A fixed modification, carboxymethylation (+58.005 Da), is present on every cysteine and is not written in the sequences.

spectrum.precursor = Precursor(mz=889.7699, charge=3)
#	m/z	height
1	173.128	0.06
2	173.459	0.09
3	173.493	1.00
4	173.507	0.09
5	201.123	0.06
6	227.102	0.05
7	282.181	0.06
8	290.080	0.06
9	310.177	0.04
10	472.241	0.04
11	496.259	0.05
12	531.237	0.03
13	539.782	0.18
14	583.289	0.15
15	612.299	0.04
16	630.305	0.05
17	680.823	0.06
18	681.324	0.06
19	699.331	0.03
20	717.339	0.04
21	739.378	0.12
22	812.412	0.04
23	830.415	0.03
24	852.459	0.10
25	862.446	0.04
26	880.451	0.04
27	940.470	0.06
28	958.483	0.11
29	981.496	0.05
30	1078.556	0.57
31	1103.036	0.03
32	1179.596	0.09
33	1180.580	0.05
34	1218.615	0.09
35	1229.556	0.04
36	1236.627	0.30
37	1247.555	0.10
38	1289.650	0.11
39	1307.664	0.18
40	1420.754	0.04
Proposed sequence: VTVGDSASLQCQLAGTPEIGVSWYK (prob. 99%)
Modified residues: only the fixed ones
Elemental formula: C117H183N29O40S
Monoisotopic mass: 2666.2898 Da
Bonds covered: 17 of 24
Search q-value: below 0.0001
Precursor neutral mass: 2666.288 Da
Residues the ladder does not order: V1-T2, V3-D5, S6-A7, C11-Q12, G20-V21, Y24-K25
Assigned peaks: 310.18 y2 +YK | 496.26 y3 +W | 583.29 y4 +S | 739.38 y6 +GV | 852.46 y7 +I | 981.50 y8 +E | 1078.56 y9 +P | 539.78 y9^2 | 1179.60 y10 +T | 1236.63 y11 +G | 1307.66 y12 +A | 1420.75 y13 +L | 201.12 b2 +VT | 472.24 b5 +VGD | 630.31 b7 +SA | 717.34 b8 +S | 830.42 b9 +L | 958.48 b10 +Q | 1247.56 b12 +CQ | 1218.62 y11-18 | 1289.65 y12-18 | 282.18 b3-18 | 612.30 b7-18 | 699.33 b8-18 | 812.41 b9-18 | 940.47 b10-18 | 1229.56 b12-18 | 173.13 a2 | 227.10 internal-PE | 290.08 internal-QC

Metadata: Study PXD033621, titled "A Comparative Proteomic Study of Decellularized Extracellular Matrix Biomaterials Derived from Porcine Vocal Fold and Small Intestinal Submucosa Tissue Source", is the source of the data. The sample originates from Sus scrofa. Conditions of this sample: material: vocal fold; treatment: decellularized. Proteins were subjected to digestion with trypsin. Mass spectrometer: Orbitrap Fusion.